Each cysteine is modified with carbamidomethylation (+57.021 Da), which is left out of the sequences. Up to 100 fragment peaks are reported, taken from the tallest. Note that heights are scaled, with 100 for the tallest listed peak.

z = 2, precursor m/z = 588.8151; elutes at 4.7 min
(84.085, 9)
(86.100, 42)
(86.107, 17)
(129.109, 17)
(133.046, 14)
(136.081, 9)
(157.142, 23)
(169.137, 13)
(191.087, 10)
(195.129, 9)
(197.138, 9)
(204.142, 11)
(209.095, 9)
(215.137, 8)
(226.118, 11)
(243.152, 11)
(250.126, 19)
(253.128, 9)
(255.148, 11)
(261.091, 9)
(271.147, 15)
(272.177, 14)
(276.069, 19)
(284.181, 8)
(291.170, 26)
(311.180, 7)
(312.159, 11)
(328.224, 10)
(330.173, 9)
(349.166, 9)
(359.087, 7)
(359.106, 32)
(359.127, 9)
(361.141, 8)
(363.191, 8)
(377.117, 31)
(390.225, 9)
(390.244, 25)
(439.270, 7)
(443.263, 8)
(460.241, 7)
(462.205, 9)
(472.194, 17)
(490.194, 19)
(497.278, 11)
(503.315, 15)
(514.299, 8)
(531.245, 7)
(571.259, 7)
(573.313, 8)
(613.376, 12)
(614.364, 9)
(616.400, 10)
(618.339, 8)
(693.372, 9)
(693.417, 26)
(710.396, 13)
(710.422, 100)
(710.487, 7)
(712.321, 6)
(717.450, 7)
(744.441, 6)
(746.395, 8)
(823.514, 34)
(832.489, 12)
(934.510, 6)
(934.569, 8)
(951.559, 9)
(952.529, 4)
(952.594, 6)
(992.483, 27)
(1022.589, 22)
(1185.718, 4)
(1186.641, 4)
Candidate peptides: {"AICDTLIVSGK": "90%"}
Mods: only the fixed ones
Chemical formula: C50H89N13O17S
Neutral mass: 1175.616 Da
Residues whose order the peaks leave open: A1-I2, G10-K11
Annotation:
133.046,C(cam) immonium
204.142,y2
243.152,y5-H2O 2+
291.170,y3
390.244,y4
503.315,y5
616.400,y6
717.450,y7
832.489,y8
992.483,y9

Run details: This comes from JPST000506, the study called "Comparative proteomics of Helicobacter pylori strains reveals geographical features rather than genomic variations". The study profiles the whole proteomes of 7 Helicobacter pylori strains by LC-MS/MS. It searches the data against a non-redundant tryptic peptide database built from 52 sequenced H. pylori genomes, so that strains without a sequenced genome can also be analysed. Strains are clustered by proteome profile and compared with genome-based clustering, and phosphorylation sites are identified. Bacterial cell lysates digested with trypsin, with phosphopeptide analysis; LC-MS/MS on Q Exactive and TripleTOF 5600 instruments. Conditions of this sample: organism: Helicobacter pylori. enzyme=trypsin.